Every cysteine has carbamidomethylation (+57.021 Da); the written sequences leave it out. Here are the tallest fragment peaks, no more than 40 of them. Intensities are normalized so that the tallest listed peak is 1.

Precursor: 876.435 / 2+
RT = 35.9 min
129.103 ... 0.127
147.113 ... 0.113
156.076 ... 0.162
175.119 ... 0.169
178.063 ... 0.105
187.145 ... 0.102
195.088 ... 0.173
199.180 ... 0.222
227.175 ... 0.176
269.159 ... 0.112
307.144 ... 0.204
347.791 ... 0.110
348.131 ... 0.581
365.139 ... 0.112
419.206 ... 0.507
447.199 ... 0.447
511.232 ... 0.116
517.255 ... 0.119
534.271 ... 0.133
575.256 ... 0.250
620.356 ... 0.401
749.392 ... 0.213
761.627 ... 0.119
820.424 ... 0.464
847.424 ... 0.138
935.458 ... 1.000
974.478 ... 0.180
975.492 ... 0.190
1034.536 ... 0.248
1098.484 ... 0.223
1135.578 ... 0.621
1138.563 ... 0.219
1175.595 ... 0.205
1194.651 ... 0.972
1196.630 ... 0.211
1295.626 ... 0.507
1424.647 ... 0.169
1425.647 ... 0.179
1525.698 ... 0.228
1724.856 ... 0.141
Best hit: LLTECTVDAEAFNLR
Estimated confidence: 99%
Molecular formula: C75H122N20O26S
Intensity explained: 43%
Bond coverage: 10 of 14
Organism: Homo sapiens
Neutral mass: 1750.855 Da
Stretches of unproven order: A11-L14
Labelled peaks:
m/z 175.119: y1 +R
m/z 620.356: y5
m/z 749.392: y6 +E
m/z 820.424: y7 +A
m/z 935.458: y8 +D
m/z 1034.536: y9 +V
m/z 1135.578: y10 +T
m/z 1295.626: y11 +C
m/z 1424.647: y12 +E
m/z 1525.698: y13 +T
m/z 227.175: b2 +LL
m/z 199.180: a2
m/z 1425.647: y12 iso1

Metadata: The sample originates from Homo sapiens. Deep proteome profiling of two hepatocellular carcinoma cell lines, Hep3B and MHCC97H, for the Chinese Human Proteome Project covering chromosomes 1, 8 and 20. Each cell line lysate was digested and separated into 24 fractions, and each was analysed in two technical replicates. Conditions of this sample: run type: fraction series; strain: Hep3B; material: cells; health: hepatocellular carcinoma; method: Q Exactive, data-dependent LC-MS/MS; fraction: fraction 7. The fragments were produced by HCD.